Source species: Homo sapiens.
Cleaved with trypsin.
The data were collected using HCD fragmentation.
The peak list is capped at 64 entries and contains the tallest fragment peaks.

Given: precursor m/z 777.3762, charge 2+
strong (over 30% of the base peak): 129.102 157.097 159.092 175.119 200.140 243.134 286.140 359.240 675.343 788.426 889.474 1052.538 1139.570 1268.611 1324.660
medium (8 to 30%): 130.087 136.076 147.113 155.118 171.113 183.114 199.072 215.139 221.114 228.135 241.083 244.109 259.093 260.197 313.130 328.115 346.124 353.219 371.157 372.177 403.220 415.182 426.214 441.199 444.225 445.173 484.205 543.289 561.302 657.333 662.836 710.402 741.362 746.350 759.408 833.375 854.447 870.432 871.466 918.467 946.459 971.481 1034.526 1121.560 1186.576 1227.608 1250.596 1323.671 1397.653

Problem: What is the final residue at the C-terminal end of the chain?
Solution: R = arginine.

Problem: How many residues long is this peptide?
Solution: A total of 13 residues.

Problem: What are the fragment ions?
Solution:
889.474 → y(8)
157.097 → b(1)
675.343 → y(6)
359.240 → y(3)
1139.570 → y(10)
129.102 → a(1)
788.426 → y(7)
1052.538 → y(9)
175.119 → y(1)
286.140 → b(2)
200.140 → internal LN-CO
1268.611 → y(11)
543.289 → y(5)-H2O
1121.560 → y(10)-H2O
1397.653 → y(12)
136.076 → imm(Y)
259.093 → internal EE
328.115 → internal EES-H2O
415.182 → b(3)
561.302 → y(5)
484.205 → b(4)-H2O
1250.596 → y(11)-H2O
215.139 → internal TL
1034.526 → y(9)-H2O
346.124 → internal EES
871.466 → y(8)-H2O
241.083 → internal EE-H2O
657.333 → y(6)-H2O
228.135 → internal LN

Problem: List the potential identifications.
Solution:
#1 [Carbamyl]-LEESYTLNSDLAR	99%